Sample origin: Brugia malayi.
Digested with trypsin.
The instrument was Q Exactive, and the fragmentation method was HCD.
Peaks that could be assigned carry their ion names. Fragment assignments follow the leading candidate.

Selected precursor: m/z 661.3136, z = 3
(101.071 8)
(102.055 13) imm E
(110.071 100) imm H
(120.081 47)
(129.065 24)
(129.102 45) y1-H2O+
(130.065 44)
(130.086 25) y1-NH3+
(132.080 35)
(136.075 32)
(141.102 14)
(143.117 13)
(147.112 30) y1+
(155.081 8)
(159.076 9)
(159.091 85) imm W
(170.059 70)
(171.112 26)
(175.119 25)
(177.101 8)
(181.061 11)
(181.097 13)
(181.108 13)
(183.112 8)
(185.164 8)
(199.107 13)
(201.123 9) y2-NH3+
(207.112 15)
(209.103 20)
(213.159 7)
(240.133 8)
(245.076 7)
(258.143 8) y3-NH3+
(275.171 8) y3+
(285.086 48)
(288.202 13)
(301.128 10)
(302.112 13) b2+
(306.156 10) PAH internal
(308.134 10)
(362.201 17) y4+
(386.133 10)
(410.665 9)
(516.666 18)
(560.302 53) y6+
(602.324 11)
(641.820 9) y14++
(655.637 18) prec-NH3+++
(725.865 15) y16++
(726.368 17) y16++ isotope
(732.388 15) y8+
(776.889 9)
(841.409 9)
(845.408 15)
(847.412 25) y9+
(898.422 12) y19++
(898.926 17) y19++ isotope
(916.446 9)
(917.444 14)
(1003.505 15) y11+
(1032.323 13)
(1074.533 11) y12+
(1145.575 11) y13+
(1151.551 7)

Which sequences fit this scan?
1. WDETPAHAAGVDATPTSGAK, 99%

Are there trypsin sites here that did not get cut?
The peptide contains none.